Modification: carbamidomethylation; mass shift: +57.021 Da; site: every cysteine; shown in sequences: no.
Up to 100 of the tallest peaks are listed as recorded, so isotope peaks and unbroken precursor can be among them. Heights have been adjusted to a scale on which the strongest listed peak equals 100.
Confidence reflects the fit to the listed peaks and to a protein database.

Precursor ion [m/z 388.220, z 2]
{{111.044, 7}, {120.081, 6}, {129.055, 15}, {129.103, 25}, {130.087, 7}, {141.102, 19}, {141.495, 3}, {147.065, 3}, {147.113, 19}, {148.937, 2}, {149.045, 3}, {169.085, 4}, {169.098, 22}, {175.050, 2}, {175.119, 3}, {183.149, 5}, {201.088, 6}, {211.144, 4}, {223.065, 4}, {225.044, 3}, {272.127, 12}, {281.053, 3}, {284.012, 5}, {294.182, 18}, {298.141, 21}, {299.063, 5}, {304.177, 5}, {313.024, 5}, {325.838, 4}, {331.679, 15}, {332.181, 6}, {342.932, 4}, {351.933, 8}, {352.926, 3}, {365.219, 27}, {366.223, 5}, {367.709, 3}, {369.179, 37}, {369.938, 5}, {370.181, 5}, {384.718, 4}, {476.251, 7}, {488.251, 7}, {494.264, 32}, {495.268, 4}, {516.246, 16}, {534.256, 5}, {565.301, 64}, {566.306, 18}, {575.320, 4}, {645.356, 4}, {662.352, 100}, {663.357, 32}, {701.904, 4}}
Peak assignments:
m/z 147.113: y1
m/z 294.182: y2
m/z 365.219: y3
m/z 494.264: y4
m/z 565.301: y5
m/z 662.352: y6
m/z 331.679: y6^2
m/z 211.144: b2
m/z 129.103: y1-H2O
m/z 130.087: y1-NH3
m/z 476.251: y4-H2O
m/z 183.149: a2
m/z 141.102: internal PA-CO
m/z 169.098: internal PA
m/z 201.088: internal AE
m/z 272.127: internal AEA
m/z 298.141: internal PAE
m/z 369.179: internal PAEA
m/z 516.246: internal PAEAF
m/z 120.081: immonium F
m/z 332.181: y6^2 iso1
m/z 366.223: y3 iso1
m/z 370.181: internal PAEA iso1
m/z 495.268: y4 iso1
m/z 566.306: y5 iso1
m/z 663.357: y6 iso1
Peptide matches:
- IPAEAFK | 99%
Chemical formula: C37H58N8O10
Monoisotopic mass: 774.4276 Da
Source protein: Nuclear RNA export factor 2 (NXF2, Q9GZY0)
Location: 617-623
Stretches of unproven order: none

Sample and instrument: Organism: Homo sapiens. Digestion enzyme: trypsin. Fragment ions were generated by HCD.